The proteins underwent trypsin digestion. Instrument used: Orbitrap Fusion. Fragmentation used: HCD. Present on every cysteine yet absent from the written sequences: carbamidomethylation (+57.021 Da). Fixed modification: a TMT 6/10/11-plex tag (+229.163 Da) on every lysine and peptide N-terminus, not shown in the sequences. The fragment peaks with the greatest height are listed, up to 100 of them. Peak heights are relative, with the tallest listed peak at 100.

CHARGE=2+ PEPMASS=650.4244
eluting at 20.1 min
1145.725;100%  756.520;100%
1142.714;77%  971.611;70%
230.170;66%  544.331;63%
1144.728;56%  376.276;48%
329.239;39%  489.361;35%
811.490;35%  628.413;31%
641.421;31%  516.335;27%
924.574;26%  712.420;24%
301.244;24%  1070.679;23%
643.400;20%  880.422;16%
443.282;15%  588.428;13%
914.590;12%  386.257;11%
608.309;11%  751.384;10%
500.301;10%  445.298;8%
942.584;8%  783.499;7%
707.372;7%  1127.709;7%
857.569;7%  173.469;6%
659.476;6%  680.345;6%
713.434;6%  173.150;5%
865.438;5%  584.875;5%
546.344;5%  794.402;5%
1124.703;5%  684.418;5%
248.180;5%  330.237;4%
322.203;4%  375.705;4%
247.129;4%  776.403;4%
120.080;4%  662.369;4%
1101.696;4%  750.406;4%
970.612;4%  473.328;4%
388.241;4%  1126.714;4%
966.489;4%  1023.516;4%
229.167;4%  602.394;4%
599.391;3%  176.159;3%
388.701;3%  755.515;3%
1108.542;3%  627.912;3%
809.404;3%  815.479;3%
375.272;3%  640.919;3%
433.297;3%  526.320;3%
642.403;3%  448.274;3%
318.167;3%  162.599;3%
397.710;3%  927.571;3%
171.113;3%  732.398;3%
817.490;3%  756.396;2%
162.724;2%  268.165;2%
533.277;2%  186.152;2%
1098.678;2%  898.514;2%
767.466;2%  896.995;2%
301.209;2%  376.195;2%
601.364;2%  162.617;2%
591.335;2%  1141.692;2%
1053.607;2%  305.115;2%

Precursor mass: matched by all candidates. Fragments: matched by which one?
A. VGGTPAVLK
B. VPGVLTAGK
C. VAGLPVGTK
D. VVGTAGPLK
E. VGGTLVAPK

VGGTPAVLK, labeled A.

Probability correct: 0.99
Annotation:
int(AV): 171.113
intact tag: 230.170
int(PAV): 268.165
a(1): 301.244
b(1): 329.239
y(4)²⁺: 330.237
y(1): 376.276
b(2): 386.257
b(3): 443.282
y(2): 489.361
a(4): 516.335
b(4)-H2O: 526.320
b(4): 544.331
y(3): 588.428
p-H2O²⁺: 641.421
b(6): 712.420
y(5): 756.520
a(7): 783.499
b(7): 811.490
y(6): 857.569
y(7): 914.590
b(8): 924.574
y(8): 971.611